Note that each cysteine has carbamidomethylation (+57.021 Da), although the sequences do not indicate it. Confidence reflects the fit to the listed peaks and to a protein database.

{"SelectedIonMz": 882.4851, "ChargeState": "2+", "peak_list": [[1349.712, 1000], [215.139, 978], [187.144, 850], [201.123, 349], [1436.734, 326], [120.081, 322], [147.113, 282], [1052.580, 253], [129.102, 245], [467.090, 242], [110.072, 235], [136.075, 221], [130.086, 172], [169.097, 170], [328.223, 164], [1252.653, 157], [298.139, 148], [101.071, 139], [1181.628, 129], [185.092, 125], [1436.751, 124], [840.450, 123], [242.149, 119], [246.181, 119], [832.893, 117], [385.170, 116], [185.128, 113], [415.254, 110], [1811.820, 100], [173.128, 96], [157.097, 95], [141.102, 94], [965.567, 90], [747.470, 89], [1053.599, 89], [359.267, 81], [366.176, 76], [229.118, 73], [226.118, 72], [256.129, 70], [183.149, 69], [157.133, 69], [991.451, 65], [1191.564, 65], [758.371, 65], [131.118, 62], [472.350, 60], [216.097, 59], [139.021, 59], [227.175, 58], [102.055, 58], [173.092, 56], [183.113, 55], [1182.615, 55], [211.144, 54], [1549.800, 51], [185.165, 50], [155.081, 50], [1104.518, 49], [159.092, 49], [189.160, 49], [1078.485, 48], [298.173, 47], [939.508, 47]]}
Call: TLISPAESSMFQILVK [99%]
Modifications: none | Cleavages seen: 11 of 15 | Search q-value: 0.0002 | Species: Danio rerio
Matched peaks:
- y1, 147.11
- y2, 246.18
- y3, 359.27
- y4, 472.35
- y6, 747.47
- y9, 1052.58
- y10, 1181.63
- y11, 1252.65
- y12, 1349.71
- y13, 1436.75
- b2, 215.14
- b3, 328.22
- b4, 415.25
- y1-H2O, 129.10
- y1-NH3, 130.09
- a2, 187.14
- PA-CO internal, 141.10
- SP-CO internal, 157.10
- PA internal, 169.10
- IS-CO internal, 173.13
- IS-H2O internal, 183.11
- SP internal, 185.09
- IS internal, 201.12
- LI internal, 227.18
- QI internal, 242.15
- SPA internal, 256.13
- PAE internal, 298.14
- SPAE internal, 385.17
- Q immonium, 101.07
- E immonium, 102.06
- F immonium, 120.08

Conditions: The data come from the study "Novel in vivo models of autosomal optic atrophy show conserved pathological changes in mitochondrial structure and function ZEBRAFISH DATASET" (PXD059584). The sample was obtained from Danio rerio. Sample details: material: larval heads. Enzyme: trypsin. Recorded on Q Exactive. Peaks come from MaxQuant's processed lists, in which most multiply charged fragments are given as 1+.